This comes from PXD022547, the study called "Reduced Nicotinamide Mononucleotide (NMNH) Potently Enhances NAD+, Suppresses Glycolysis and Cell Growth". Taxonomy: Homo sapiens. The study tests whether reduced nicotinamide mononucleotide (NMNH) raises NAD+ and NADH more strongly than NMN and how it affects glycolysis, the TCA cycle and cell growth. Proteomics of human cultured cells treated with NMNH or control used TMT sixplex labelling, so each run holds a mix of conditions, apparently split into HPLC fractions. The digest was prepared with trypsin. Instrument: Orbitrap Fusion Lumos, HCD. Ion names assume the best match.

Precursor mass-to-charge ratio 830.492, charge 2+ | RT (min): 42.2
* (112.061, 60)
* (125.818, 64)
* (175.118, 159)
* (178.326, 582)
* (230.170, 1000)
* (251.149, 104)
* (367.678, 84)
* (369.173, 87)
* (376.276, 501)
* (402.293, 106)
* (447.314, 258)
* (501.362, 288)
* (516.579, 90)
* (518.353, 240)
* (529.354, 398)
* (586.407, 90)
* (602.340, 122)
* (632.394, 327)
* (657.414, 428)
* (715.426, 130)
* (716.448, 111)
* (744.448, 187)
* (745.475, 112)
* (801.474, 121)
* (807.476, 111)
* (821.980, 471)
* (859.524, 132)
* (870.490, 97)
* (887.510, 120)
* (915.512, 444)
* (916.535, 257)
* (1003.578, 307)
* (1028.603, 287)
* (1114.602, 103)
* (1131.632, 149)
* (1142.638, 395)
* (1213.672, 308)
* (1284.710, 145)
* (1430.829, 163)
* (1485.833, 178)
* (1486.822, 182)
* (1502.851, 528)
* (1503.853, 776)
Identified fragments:
230.170 whole tag
376.276 y1
402.293 a1
447.314 y2
501.362 a2
518.353 y3
529.354 b2
632.394 y4
657.414 b3
716.448 a4
744.448 b4
745.475 y5
801.474 b5
821.980 precursor-NH3++
859.524 y6
887.510 a6
915.512 b6
916.535 y7
1003.578 y8
1028.603 b7
1114.602 y9-NH3
1131.632 y9
1142.638 b8
1213.672 b9
1284.710 b10
Peptide matches:
1) (tmt)-K(lac)VQSGNINAAK(tmt)	likely
Neutral mass: 1658.969 Da